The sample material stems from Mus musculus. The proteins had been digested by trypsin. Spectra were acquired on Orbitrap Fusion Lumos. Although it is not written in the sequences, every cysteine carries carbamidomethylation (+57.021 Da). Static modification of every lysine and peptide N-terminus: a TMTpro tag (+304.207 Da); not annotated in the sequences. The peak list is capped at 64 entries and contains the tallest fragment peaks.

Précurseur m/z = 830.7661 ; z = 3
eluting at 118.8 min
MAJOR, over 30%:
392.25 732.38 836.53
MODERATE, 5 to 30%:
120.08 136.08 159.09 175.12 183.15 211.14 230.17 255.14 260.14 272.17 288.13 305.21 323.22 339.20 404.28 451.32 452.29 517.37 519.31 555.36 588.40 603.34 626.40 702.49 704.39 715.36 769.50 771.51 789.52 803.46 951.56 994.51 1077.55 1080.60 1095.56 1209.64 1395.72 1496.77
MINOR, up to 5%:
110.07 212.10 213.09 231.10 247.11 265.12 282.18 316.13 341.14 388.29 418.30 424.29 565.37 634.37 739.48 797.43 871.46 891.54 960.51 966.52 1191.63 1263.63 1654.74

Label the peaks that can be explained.
y1 +R 175.12
y2 +P 272.17
y5 +GII 555.36
y6 +A 626.40
y7 +L 739.48
y8 +P 836.53
y9 +D 951.56
y10 +E 1080.60
y11 +E 1209.64
y12 +W 1395.72
y13 +T 1496.77
b1 +S 392.25
b3 +PN 603.34
b4 +E 732.38
b6 +VY 994.51
b7 +T 1095.56
b11 1654.74
y2-NH3 255.14
y11-H2O 1191.63
b4-NH3 715.36
b7-H2O 1077.55
b8-H2O 1263.63
a4 704.39
a6 966.52
PL-CO internal 183.15
PL internal 211.14
PN internal 212.10
DP internal 213.09
YT-H2O internal 247.11
TW-CO internal 260.14
YT internal 265.12
PLA internal 282.18
TW internal 288.13
WE internal 316.13
PLAG internal 339.20
PNE internal 341.14
PLAGI internal 452.29
PLAGII internal 565.37
immonium Y 136.08
immonium W 159.09
intact tag 305.21

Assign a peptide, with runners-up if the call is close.
SPNEVYTWEEDPLAGIIPR 99%

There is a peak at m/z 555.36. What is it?
The ion y5 gives the peak at m/z 555.36; it corresponds to the last 5 residues (GIIPR), charge 1+.

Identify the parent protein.
Kinesin-like protein KIF11 (Kif11, Q6P9P6), residues 119 to 137.

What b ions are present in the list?
b1, b3, b4, b6, b7 and b11.

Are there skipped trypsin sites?
The peptide contains none.